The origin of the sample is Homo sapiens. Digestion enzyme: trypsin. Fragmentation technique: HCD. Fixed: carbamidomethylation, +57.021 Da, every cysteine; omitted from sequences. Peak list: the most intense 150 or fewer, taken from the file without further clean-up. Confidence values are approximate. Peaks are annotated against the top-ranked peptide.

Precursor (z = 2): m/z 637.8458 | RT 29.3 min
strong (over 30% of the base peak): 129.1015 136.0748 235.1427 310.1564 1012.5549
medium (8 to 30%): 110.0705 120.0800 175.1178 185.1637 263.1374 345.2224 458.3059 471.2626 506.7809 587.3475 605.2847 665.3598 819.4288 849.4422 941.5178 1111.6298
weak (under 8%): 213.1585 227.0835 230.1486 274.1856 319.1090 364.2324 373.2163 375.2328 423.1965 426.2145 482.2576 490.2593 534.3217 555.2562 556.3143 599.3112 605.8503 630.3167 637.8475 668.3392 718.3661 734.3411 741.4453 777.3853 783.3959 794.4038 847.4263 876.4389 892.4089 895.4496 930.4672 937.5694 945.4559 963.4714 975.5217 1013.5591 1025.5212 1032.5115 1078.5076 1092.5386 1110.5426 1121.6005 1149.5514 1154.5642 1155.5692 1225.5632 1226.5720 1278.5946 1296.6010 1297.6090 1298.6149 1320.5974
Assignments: 175.1178 [y_1 +R], 274.1856 [y_2 +V], 345.2224 [y_3 +A], 458.3059 [y_4 +L], 587.3475 [y_5 +E], 941.5178 [y_6 +K[Biotin]], 471.2626 [y_6(2+)], 1012.5549 [y_7 +A], 506.7809 [y_7(2+)], 1111.6298 [y_8 +V], 556.3143 [y_8(2+)], 263.1374 [b_2 +YV], 930.4672 [b_6], 235.1427 [a_2], 637.8475 [precursor(2+)], 426.2145 [int(AK[Biotin])], 555.2562 [int(AK[Biotin]E)], 668.3392 [int(AK[Biotin]EL)], 136.0748 [imm. Y], 1013.5591 [y_7+i]
Possible identities:
1. YVAK[Biotin]ELAVR (0.90)
Modifications: biotinylation on K4
Calculated mass: 1273.6853 Da
Precursor error: -6.5 ppm
Explained intensity: 55%
Cleavages seen: 8 of 8
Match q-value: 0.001
Protein: Delta(14)-sterol reductase LBR (LBR, Q14739)
Location: 187-195
Residues whose order the peaks leave open: none